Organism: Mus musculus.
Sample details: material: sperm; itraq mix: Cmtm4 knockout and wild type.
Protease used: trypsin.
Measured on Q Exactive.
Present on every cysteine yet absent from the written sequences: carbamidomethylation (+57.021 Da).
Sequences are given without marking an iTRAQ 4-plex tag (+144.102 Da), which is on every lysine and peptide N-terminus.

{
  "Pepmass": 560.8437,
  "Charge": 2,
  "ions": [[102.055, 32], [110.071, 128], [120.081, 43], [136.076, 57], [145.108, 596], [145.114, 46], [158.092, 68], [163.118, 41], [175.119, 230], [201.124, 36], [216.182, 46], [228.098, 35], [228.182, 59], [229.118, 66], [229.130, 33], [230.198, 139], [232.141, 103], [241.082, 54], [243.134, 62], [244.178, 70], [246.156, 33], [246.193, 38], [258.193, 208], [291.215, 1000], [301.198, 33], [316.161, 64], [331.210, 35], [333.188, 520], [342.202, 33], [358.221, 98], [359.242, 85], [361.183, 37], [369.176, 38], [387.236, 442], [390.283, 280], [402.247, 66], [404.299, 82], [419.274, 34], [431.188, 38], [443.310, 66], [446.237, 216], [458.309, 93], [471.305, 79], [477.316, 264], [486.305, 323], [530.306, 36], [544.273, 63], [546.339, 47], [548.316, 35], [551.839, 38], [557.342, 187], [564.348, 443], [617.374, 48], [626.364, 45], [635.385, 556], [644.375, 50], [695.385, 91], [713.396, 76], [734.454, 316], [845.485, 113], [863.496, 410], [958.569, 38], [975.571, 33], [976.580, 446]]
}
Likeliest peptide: IEVASSVK [confident]
Mods: only the fixed ones; Elemental formula: C44[13C]6H89N11[15N]2O15; Calculated mass: 1119.6743 Da; Precursor error: -1.3 ppm; Bond coverage: 7 of 7; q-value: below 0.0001; Taxon: Mus musculus; Observed mass: 1119.673 Da; Residues whose order the peaks leave open: none
Marked peaks: 102.055 E immonium; 145.108 intact tag; 201.124 int. EV-CO; 229.118 int. EV; 230.198 a1; 258.193 b1; 291.215 y1; 359.242 a2; 387.236 b2; 390.283 y2; 458.309 a3; 477.316 y3; 486.305 b3; 546.339 y4-H2O; 551.839 p-H2O^2+; 557.342 b4; 564.348 y4; 617.374 y5-H2O; 626.364 b5-H2O; 635.385 y5; 644.375 b5; 713.396 b6-H2O; 734.454 y6; 845.485 y7-H2O; 863.496 y7